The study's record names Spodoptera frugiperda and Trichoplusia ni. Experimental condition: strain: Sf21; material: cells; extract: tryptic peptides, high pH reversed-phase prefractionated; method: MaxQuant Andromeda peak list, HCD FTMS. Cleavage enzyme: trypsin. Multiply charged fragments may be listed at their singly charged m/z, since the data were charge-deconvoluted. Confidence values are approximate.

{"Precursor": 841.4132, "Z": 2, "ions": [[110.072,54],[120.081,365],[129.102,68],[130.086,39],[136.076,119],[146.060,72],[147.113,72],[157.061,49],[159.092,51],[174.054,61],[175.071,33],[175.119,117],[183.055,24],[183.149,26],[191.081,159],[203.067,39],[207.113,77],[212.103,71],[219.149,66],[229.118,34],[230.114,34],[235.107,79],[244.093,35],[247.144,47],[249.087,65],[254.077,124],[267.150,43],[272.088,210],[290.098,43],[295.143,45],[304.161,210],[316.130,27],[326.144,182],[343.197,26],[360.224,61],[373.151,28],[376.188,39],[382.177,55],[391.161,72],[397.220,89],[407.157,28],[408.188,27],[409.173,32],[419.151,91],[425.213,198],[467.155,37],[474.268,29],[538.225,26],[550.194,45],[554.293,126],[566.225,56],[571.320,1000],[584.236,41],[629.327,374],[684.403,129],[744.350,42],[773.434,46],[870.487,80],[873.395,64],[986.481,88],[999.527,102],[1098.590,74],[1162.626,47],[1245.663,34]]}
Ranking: {"N(deam)SSFFVEWIPNNVK": "high, 99%"}
Modified residues: deamidation on N1 | Theoretical neutral mass: 1680.8148 Da | Error: -1.7 ppm | Backbone bonds with an ion: 11 of 13 | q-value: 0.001 | Precursor neutral mass: 1680.812 Da
Fragment matches: imm(F) 120.081 | y1-H2O 129.102 | y1-NH3 130.086 | y1 147.113 | imm(W) 159.092 | a2 175.071 | b2 203.067 | int. SF-CO 207.113 | int. PN 212.103 | int. FV-CO 219.149 | int. VE 229.118 | int. SF 235.107 | int. FV 247.144 | int. FF-CO 267.150 | b3-H2O 272.088 | b3 290.098 | int. FF 295.143 | int. EW 316.130 | int. PNN 326.144 | y3-NH3 343.197 | y3 360.224 | int. FVE 376.188 | int. SFF 382.177 | int. PNNV 425.213 | y4 474.268 | y5-NH3 554.293 | b5-H2O 566.225 | y5 571.320 | b5 584.236 | y6 684.403 | y7 870.487 | y8 999.527 | y9 1098.590 | y10 1245.663